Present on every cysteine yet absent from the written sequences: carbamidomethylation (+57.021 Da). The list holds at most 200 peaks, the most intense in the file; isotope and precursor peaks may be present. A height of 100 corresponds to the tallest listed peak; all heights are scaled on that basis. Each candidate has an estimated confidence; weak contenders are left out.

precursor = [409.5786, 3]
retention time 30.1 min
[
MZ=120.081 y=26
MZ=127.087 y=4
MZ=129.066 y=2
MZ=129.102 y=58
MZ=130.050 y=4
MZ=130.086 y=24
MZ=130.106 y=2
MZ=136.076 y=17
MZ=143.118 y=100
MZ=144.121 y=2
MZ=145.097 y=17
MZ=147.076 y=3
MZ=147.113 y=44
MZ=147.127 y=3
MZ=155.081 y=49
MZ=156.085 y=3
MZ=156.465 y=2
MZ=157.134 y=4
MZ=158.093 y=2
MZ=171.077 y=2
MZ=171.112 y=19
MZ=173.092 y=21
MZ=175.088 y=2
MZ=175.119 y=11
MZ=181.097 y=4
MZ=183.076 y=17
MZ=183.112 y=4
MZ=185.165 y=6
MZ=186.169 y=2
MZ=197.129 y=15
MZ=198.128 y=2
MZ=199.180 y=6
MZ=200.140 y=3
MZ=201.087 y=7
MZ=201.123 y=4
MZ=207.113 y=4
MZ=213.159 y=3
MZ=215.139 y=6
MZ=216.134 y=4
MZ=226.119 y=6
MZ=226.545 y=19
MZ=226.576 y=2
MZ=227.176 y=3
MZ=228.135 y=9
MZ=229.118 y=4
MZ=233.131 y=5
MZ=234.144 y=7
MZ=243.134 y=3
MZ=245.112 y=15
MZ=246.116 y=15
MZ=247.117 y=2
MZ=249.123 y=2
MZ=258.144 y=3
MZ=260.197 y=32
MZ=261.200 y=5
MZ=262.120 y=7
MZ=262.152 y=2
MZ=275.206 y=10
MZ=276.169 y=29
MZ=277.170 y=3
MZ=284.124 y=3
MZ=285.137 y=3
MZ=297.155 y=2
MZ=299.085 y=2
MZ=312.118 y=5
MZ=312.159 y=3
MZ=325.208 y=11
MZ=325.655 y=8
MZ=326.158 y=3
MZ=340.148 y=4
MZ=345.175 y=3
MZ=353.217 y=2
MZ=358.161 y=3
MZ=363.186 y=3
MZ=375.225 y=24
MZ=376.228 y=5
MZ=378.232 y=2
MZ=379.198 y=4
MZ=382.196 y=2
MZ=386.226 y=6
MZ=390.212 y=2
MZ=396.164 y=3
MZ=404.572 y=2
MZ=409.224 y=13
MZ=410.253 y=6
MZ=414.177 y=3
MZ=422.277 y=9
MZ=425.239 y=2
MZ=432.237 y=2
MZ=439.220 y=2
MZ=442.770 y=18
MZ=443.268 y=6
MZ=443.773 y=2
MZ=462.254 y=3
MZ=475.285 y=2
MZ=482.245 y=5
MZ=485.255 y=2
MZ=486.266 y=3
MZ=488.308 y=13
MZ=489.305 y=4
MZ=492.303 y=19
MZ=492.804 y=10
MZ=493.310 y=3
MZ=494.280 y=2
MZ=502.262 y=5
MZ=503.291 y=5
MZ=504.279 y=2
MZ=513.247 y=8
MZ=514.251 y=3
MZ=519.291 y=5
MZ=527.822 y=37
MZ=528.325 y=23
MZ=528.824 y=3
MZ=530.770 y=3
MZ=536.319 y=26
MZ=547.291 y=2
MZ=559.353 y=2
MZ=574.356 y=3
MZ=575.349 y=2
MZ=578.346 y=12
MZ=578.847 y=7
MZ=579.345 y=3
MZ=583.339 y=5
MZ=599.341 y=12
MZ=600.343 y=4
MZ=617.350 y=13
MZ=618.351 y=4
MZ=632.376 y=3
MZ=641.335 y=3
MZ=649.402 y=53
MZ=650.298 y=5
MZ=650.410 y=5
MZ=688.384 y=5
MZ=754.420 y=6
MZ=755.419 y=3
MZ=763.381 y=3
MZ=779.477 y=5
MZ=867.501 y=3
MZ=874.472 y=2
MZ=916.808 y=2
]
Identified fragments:
y1: 175.119
y2: 276.169
y4: 502.262
y6++: 386.226
y7++: 442.770
y8++: 492.303
y9++: 527.822
y10++: 578.346
b2: 173.092
y1-NH3: 158.093
y5-NH3: 641.335
y6-NH3: 754.420
y7-NH3: 867.501
b2-H2O: 155.081
b3-H2O: 226.119
a2: 145.097
a3: 216.134
b2-H2O isotope: 156.085
y2 isotope: 277.170
y7++ isotope: 443.268
y7++ 2nd isotope: 443.773
y8++ isotope: 492.804
y8++ 2nd isotope: 493.310
y9++ isotope: 528.325
y9++ 2nd isotope: 528.824
y10++ isotope: 578.847
y10++ 2nd isotope: 579.345
y6-NH3 isotope: 755.419
Peptide: ATAVILRPETR (confidence 99%)
Modifications: none
Theoretical neutral mass: 1225.7143 Da
Matched intensity: 26%
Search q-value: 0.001
Precursor neutral mass: 1225.714 Da
Stretches of unproven order: L6-R7, P8-E9
Further peaks fit a co-eluting peptide: HFEVHIVESK/3 at m/z 408.88, with y1 147.113, y2 234.144, b2 285.137, y3 363.186, b3 414.177, y4 462.254, b4 513.247

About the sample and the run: The sample derives from Fervidobacterium changbaicum. Sample details: strain: CBS-1; genome: CP026721. Protein digestion was performed with trypsin. What were the spectra measured on? Orbitrap Exploris 480.